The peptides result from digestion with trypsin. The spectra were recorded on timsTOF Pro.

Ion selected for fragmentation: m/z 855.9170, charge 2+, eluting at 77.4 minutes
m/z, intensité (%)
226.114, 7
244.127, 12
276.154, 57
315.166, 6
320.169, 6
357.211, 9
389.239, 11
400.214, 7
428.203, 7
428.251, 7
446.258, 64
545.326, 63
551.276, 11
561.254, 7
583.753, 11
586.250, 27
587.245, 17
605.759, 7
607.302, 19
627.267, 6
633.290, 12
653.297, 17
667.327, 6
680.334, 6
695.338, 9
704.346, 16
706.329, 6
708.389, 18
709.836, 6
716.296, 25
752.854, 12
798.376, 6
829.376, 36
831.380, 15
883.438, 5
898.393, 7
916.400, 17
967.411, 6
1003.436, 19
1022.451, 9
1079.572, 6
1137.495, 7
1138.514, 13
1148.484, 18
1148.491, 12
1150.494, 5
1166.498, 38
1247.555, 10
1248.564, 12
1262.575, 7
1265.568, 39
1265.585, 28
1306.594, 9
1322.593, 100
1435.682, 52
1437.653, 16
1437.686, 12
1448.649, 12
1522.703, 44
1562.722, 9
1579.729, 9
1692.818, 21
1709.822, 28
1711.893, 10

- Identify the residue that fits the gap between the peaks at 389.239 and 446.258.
  The spacing of 57.019 matches glycine (G), whose residue mass is 57.021.

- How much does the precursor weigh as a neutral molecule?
  Computed: 1709.819 Da. Method: (m/z − 1.00728) × 2.

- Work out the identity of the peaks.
  276.154 (y(3)) | 389.239 (y(4)) | 446.258 (y(5)) | 545.326 (y(6)) | 708.389 (y(7)) | 244.127 (b(2)) | 587.245 (b(5)) | 716.296 (b(6)) | 829.376 (b(7)) | 916.400 (b(8)) | 1003.436 (b(9)) | 1166.498 (b(10)) | 583.753 (b(10) 2+) | 1265.568 (b(11)) | 633.290 (b(11) 2+) | 1322.593 (b(12)) | 1435.682 (b(13)) | 1522.703 (b(14)) | 1579.729 (b(15)) | 428.251 (y(5)-H2O) | 898.393 (b(8)-H2O) | 1148.491 (b(10)-H2O) | 1247.555 (b(11)-H2O) | 752.854 (b(14)-H2O 2+) | 315.166 (int. GISG) | 357.211 (int. VGIS) | 586.250 (int. PMDEL) | 1248.564 (b(11)-H2O iso1)

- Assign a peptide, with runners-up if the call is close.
  DKPMDELSSYVGISGL
Estimated confidence: almost certain

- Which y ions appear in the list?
  y3, y4, y5, y6 and y7.

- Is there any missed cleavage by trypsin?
  Count: 0.